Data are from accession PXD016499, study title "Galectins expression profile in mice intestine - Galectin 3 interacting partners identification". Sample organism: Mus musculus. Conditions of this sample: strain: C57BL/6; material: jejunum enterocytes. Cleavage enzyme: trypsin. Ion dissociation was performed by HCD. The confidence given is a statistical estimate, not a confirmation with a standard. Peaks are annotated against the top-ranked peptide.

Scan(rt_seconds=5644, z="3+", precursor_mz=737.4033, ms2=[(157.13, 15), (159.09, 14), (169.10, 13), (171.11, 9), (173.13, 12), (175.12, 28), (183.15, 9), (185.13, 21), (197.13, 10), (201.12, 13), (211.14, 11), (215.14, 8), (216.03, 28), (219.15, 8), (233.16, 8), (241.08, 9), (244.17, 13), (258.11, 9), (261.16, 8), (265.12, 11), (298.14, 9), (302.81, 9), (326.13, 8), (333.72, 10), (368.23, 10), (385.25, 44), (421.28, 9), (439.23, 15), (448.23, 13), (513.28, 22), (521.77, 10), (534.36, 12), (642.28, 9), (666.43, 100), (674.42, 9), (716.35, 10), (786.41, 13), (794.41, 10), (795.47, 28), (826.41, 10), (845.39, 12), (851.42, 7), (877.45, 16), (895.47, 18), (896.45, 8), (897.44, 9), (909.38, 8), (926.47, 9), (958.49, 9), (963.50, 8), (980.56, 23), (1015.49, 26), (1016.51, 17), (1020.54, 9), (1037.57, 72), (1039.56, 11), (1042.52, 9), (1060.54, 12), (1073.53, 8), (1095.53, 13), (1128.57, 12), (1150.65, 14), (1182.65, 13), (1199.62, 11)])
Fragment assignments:
ion	m/z
y1	175.12
y3	385.25
y6	666.43
y6^2+	333.72
y7	795.47
y9	980.56
y10	1037.57
y11	1150.65
b4	513.28
b9	1060.54
y3-NH3	368.23
y10-NH3	1020.54
b7-H2O	794.41
b8-H2O	895.47
b8-H2O^2+	448.23
b9-H2O^2+	521.77
a2	219.15
int AL-CO	157.13
int PA	169.10
int IG	171.11
int LP-CO	183.15
int AL	185.13
int LP	211.14
int QE	258.11
int EPA	298.14
Assignment: VFH(+15.99)LPTTTFIGGQEPALPLR
Conf.: 35%
Other contenders: another sequence or form (confidence 65%)
Neutral mass: 2209.188 Da